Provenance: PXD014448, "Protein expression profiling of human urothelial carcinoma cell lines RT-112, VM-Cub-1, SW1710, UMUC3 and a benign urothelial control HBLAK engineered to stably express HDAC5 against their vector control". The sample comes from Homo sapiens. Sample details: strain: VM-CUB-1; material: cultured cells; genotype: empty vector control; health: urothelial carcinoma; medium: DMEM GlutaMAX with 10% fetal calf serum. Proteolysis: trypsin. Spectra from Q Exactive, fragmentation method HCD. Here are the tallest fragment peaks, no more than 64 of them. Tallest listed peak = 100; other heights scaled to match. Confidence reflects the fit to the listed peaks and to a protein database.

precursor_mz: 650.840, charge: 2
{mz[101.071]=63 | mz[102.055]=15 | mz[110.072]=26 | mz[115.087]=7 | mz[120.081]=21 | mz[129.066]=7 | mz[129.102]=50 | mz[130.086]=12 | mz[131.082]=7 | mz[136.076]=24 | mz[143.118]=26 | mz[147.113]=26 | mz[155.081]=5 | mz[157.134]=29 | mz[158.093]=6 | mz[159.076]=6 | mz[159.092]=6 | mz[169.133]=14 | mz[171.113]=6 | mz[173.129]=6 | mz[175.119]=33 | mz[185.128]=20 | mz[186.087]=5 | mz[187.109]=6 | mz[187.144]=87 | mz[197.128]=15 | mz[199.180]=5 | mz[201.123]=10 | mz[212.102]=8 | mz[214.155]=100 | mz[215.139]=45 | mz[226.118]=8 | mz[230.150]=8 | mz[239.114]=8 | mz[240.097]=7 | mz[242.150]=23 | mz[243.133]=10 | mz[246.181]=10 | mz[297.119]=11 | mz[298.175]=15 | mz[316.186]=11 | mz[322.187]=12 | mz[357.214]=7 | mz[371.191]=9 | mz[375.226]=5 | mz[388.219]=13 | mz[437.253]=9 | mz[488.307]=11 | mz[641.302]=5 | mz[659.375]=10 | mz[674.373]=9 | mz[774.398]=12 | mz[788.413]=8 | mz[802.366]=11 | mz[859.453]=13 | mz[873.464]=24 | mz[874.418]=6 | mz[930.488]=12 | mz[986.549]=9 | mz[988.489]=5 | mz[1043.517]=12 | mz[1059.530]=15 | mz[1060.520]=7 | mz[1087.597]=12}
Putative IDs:
1. [Carbamidomethyl]-ALEAANGELEVK	85%
Modifications: carbamidomethylation on the N-terminus | Molecular formula: C55H93N15O21 | Intensity explained: 38% | Cleavages seen: 10 of 11 | Protein match: Keratin, type I cytoskeletal 19 (KRT19, P08727) | Protein's organism: Homo sapiens | Measured neutral mass: 1299.665 Da | Order not shown by the fragments: G7-E8
Peak labels: 101.07 is a(1), 102.06 is imm E, 129.07 is b(1), 129.10 is y(1)-H2O, 130.09 is y(1)-NH3, 147.11 is y(1), 214.16 is a(2), 242.15 is b(2), 246.18 is y(2), 357.21 is y(3)-H2O, 371.19 is b(3), 375.23 is y(3), 488.31 is y(4), 674.37 is y(6), 788.41 is y(7), 859.45 is y(8), 930.49 is y(9), 1059.53 is y(10)